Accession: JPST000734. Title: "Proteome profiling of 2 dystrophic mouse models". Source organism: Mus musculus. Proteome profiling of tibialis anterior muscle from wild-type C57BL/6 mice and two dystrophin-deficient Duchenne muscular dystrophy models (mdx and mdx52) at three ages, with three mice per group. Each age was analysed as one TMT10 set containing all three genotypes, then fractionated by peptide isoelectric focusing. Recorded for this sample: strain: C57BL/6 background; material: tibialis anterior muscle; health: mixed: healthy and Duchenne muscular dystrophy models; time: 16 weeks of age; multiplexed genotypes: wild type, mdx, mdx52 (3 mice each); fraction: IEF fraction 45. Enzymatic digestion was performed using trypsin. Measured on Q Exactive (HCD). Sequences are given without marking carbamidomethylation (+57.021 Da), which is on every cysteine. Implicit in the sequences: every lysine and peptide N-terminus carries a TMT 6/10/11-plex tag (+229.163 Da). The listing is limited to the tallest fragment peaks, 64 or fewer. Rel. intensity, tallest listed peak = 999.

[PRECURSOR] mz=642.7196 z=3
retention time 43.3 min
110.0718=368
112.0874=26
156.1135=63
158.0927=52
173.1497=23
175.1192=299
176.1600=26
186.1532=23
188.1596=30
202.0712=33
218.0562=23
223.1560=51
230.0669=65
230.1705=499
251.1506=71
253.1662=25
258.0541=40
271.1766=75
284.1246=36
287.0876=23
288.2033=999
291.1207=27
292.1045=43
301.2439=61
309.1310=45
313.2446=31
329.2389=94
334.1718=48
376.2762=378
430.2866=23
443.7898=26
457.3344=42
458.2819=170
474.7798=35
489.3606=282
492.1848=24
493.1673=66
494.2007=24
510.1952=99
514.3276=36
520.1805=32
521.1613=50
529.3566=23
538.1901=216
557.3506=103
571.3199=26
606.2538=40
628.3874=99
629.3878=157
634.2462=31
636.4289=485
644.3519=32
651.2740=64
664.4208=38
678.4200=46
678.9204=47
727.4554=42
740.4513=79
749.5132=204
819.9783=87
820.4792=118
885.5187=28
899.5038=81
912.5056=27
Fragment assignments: 112.0874 immonium R-17 | 158.0927 y1-17 | 175.1192 y1 | 230.1705 whole tag | 271.1766 y2-17 | 284.1246 internal PAD | 288.2033 y2 | 301.2439 a1 | 329.2389 b1 | 430.2866 a2 | 458.2819 b2 | 514.3276 y7(2+) | 529.3566 a3 | 557.3506 b3 | 571.3199 y5 | 628.3874 b4 | 678.4200 b9(2+) | 678.9204 b9(2+) 13C | 727.4554 b5 | 819.9783 b12(2+) | 820.4792 b12(2+) 13C | 899.5038 b7
Leading candidate: VEVAVGDKVPADIR
Reliability: more likely than not, 75%
Runners-up: VEVAVGDKVPADLR [less likely, 25%]
The sequence fits with Ile and with Leu.
Observed mass: 1925.137 Da